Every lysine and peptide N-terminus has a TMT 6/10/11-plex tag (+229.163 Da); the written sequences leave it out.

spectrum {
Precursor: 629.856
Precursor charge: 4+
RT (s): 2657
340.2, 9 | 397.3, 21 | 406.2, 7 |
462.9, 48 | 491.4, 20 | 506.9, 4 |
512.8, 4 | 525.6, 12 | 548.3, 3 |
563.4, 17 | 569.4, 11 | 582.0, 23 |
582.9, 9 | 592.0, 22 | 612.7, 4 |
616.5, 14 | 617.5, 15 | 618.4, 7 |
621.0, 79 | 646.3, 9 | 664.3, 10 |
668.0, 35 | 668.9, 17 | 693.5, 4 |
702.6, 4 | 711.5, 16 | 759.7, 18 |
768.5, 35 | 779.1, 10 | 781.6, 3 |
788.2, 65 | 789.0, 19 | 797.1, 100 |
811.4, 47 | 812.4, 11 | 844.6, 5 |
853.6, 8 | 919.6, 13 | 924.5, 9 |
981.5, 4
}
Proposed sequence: M(diox)AVTFIGNSTAIQELFKR
Assignment confidence: fairly high
Mods: dioxidation on M1
Elemental formula: C107[13C]8H188N26[15N]2O32S
Backbone bonds with an ion: 10 of 17
Protein match: Tubulin beta chain (TUBB, P07437)
Protein positions: 363-380
Organism: Homo sapiens
Observed mass: 2515.395 Da
Order not shown by the fragments: M1-V3, I12-L15, F16-R18
Identified fragments: y3++ 340.2, b5++ 406.2, b6++ 462.9, b7++ 491.4, y11+++ 512.8, b8++ 548.3, b3 563.4, y13+++ 569.4, y7++ 582.0, b9++ 592.0, y8++ 617.5, b4-H2O or y15-H2O+++ 646.3, b4 664.3, y9++ 668.0, y10++ 711.5, y11-H2O++ 759.7, y11++ 768.5, y12++ 797.1, b5 811.4, b5 isotope 812.4, y13-H2O++ 844.6, y13++ 853.6, b15++ 919.6, b6 924.5, b7 981.5

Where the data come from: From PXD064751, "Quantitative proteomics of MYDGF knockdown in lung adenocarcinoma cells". Taxonomy: Homo sapiens. The proteins underwent trypsin digestion. MS2 spectra: CID, acquired on Orbitrap Fusion Lumos. The fragment scans are low resolution (about ±0.5 m/z).